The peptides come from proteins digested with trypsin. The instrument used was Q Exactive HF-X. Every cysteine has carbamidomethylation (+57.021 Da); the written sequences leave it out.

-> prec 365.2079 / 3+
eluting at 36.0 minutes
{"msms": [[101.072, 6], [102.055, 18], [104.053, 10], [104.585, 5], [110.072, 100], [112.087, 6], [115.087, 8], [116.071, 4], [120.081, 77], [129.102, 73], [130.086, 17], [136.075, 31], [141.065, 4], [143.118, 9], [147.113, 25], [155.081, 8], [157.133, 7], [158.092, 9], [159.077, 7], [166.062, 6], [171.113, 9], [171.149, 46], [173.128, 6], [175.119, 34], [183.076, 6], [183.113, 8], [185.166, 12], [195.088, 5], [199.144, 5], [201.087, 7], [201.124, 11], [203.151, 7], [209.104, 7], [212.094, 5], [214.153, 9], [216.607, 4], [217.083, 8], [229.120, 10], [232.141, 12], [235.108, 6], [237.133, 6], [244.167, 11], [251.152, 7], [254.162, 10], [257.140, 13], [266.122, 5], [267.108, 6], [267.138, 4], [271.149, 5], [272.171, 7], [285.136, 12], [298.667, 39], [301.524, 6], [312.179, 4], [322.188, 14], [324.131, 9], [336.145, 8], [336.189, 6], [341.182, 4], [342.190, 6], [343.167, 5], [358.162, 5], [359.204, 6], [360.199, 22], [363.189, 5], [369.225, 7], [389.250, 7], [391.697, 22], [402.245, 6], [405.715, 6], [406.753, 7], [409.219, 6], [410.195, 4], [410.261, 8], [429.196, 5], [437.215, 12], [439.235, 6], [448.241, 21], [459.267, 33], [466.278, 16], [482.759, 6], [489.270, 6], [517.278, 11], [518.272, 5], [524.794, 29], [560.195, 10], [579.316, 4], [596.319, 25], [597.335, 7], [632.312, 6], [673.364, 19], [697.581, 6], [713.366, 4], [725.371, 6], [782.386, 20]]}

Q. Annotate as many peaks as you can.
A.
mz,ion
175.119,y1
232.141,y2
360.199,y3
459.267,y4
298.667,y5 2+
725.371,y6
363.189,y6 2+
782.386,y7
391.697,y7 2+
448.241,y8 2+
199.144,b2
158.092,y1-NH3
342.190,y3-H2O
439.235,y8-H2O 2+
171.149,a2
359.204,prec-H2O 3+
324.131,internal GEH
437.215,internal LGEH
101.072,immonium Q
102.055,immonium E
110.072,immonium H
112.087,immonium R-NH3

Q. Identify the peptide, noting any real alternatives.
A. VVLGEHVQGR
Confidence in the match: confident, 99%

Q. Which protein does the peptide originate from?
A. Uncharacterized protein (DPMN_026760, A0A9D4REX1, Dreissena polymorpha), residues 416 to 425 (not unique: other genes encoding it, 5).

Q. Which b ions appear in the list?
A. b2.